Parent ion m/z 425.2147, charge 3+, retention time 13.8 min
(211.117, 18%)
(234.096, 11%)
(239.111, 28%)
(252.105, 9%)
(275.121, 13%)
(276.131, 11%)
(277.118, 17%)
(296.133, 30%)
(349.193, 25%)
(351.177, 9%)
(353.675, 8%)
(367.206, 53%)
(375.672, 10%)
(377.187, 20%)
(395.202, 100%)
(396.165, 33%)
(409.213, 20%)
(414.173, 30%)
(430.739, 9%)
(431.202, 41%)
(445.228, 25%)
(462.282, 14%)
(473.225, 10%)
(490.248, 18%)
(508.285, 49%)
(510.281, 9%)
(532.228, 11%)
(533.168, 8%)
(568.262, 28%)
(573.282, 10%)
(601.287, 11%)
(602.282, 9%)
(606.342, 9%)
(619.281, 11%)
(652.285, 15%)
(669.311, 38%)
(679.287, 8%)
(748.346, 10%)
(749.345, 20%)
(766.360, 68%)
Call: HTGVIPTHHQF
Certainty: near certain
Modified residues: none
Theoretical neutral mass: 1272.6364 Da
Bond coverage: 7 of 10
Species: Homo sapiens
Neutral mass: 1272.622 Da
Termini: one end was not made by the enzyme
Fragment annotation: b4 at 395.202; y6 at 766.360; a4 at 367.206; b5 at 508.285; y3 at 431.202; y5 at 669.311; y3-NH3 at 414.173; b3 at 296.133; b2 at 239.111; y4 at 568.262; b4-H2O at 377.187; a2 at 211.117; y2-NH3 at 277.118; y5-NH3 at 652.285; internal HH at 275.121; y2-H2O at 276.131; internal PTHH at 473.225; y6-H2O at 748.346

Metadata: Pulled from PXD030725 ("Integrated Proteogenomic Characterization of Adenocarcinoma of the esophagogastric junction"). Sampled organism(s): Homo sapiens. Peptides were generated by digestion with trypsin. MS instrument: autoflex.